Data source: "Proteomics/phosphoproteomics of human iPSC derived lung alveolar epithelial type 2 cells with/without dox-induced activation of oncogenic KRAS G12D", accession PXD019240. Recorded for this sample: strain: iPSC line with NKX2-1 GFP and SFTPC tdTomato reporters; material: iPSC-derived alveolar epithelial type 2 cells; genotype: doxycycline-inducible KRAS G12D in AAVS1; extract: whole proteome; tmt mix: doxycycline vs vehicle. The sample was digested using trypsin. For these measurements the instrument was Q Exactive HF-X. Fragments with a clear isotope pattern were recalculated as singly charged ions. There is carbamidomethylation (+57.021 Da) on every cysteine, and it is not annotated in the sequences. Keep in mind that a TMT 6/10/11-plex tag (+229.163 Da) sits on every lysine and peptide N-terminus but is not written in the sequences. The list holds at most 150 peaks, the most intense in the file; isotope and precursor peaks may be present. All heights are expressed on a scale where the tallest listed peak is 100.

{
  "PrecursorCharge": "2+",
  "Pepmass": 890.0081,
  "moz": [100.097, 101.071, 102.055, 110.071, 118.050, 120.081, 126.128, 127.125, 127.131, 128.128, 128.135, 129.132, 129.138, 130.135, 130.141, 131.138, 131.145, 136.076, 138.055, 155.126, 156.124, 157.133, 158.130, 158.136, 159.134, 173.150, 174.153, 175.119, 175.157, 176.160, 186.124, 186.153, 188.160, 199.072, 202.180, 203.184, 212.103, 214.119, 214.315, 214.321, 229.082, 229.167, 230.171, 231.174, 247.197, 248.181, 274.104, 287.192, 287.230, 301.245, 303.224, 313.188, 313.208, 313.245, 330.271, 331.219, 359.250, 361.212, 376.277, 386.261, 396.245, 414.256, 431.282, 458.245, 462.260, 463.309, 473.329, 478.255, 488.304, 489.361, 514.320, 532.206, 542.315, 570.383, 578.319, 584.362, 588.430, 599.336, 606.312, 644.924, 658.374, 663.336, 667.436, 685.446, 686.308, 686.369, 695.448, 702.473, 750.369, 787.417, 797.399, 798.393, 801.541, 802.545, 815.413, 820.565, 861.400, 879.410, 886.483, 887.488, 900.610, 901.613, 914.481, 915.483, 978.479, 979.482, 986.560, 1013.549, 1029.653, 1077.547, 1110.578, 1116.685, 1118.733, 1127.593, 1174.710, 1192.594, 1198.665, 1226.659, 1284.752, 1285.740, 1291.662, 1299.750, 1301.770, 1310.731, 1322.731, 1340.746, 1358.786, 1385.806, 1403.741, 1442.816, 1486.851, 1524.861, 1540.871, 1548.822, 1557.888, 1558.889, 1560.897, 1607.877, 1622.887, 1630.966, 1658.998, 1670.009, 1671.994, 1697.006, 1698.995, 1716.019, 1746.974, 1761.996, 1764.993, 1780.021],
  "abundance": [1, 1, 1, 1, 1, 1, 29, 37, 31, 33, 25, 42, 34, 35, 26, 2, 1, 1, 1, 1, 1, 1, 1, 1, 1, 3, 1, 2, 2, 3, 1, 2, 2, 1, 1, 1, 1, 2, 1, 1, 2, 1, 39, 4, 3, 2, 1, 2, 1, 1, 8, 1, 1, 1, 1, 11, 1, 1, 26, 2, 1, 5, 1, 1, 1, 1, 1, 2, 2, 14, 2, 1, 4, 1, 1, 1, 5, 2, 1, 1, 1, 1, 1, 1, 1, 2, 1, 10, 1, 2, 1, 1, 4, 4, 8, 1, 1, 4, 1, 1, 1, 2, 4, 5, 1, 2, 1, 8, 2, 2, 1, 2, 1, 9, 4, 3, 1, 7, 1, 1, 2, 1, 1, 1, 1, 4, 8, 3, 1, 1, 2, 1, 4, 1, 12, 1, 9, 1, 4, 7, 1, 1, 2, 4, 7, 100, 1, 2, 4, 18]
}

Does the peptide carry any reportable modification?
Yes. Present: oxidation on M2.

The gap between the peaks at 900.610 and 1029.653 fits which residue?
Taking the difference yields 129.043, in agreement with glutamate (E), residue mass 129.043.

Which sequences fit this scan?
TM(+15.99)QGSEVVNVLK - 0.99

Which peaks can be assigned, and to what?
tag reporter 129.132
cleaved tag 230.171
tag reporter 127.125
tag reporter 130.135
tag reporter 129.138
tag reporter 128.128
tag reporter 127.131
tag reporter 126.128
tag reporter 130.141
y1 376.277
tag reporter 128.135
y2 489.361
b1 331.219
y4 702.473
b9-64 1127.593
a1 303.224
b6-64 815.413
b8-64 1013.549
b10-64 1226.659
y3 588.430
b2-64 414.256
b3-64 542.315
cleaved tag+i 231.174
b6 879.410
b7-64 914.481
y5 801.541
tag reporter 131.138
b5-64 686.369
b4-64 599.336
y7 1029.653
b8 1077.547
b2 478.255
b7+i 979.482
y8 1116.685
y6 900.610
tag reporter 131.145
b7 978.479
y10 1301.770
y4-17 685.446
b4 663.336
int VVN 313.188
b3 606.312
b11 1403.741
a3 578.319
imm(E) 102.055
b6-18 861.400
b5 750.369
int GSE 274.104
y1-17 359.250
imm(Q) 101.071

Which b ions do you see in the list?
b1, b2, b3, b4, b5, b6, b7, b8 and b11.